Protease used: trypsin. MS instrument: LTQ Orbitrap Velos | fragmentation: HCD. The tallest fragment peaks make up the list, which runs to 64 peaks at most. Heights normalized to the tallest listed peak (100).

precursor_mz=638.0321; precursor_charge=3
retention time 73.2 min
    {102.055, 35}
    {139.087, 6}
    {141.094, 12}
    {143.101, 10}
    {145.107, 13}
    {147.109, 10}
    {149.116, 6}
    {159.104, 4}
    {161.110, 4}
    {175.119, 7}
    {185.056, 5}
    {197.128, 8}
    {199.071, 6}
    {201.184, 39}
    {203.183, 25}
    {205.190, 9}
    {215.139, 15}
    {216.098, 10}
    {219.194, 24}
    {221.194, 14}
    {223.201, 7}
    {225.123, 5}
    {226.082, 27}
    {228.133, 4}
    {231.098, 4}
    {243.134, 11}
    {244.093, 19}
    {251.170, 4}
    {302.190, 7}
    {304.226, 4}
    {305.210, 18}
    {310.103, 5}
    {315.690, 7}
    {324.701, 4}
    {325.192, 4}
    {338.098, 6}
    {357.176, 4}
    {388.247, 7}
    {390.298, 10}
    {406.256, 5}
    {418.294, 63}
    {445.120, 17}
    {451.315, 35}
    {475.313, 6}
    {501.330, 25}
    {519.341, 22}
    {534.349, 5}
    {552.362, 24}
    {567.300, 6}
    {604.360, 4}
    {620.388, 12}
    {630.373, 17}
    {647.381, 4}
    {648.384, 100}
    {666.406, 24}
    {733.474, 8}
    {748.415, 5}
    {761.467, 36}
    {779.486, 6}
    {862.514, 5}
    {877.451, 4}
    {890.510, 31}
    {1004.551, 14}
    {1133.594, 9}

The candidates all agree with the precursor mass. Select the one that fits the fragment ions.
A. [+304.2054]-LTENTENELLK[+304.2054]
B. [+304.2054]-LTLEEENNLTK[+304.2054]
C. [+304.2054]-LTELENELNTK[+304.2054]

Pick C, [+304.2054]-LTELENELNTK[+304.2054].

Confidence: very strong, 99%
Annotated peaks:
* 648.384 = b3
* 418.294 = b1
* 761.467 = b4
* 451.315 = y1
* 102.055 = Imm-E
* 890.510 = b5
* 226.082 = internal-EN-H2O
* 501.330 = b2-H2O
* 666.406 = y3
* 552.362 = y2
* 519.341 = b2
* 244.093 = internal-EN
* 305.210 = cleaved tag
* 630.373 = b3-H2O
* 215.139 = internal-EL-CO
* 1004.551 = b6
* 620.388 = a3
* 243.134 = internal-EL
* 216.098 = internal-NT
* 390.298 = a1
* 1133.594 = b7
* 733.474 = a4
* 567.300 = y7-H2O++
* 779.486 = y4
* 862.514 = a5
* 534.349 = y2-H2O
* 225.123 = internal-EL-H2O
* 231.098 = internal-TE
* 324.701 = y3-H2O++
* 357.176 = internal-LEN
* 325.192 = y3-NH3++
* 228.133 = internal-LN